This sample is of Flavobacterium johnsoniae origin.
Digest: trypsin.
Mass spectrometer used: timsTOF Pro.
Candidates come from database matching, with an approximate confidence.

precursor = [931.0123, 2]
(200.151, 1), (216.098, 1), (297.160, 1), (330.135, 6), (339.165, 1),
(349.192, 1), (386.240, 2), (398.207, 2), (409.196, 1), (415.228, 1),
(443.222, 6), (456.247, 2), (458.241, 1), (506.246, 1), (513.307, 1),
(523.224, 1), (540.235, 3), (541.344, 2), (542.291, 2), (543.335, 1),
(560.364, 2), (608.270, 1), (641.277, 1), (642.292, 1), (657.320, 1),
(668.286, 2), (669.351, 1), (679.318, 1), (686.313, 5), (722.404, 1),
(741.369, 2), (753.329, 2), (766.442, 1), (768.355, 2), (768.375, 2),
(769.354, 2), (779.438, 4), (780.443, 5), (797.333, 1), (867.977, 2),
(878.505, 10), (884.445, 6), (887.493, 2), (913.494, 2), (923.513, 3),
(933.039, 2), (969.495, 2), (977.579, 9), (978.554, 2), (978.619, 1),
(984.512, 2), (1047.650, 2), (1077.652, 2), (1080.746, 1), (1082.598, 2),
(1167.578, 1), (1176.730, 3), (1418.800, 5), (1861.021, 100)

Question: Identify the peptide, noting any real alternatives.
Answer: SQNLNEVVVVGYGVQKK
Match probability: 0.99

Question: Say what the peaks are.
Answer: 216.10 b2, 330.14 b3, 386.24 y3-NH3, 415.23 a4, 443.22 b4, 456.25 int(LNEV), 540.24 b5-NH3, 686.31 b6, 766.44 y14^2, 768.36 b7-NH3, 779.44 y7, 878.51 y8, 884.45 b8, 887.49 y16^2, 977.58 y9, 1082.60 b10, 1418.80 y13, 1861.02 precursor

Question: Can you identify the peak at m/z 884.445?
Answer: The peak at m/z 884.445 belongs to b8, i.e. the first 8 residues (SQNLNEVV), charge 1+.

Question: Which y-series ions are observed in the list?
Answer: y7, y8, y9, y13, y14 and y16.

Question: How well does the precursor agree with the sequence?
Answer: A theoretical m/z of 931.0125 puts the error at -0.2 ppm.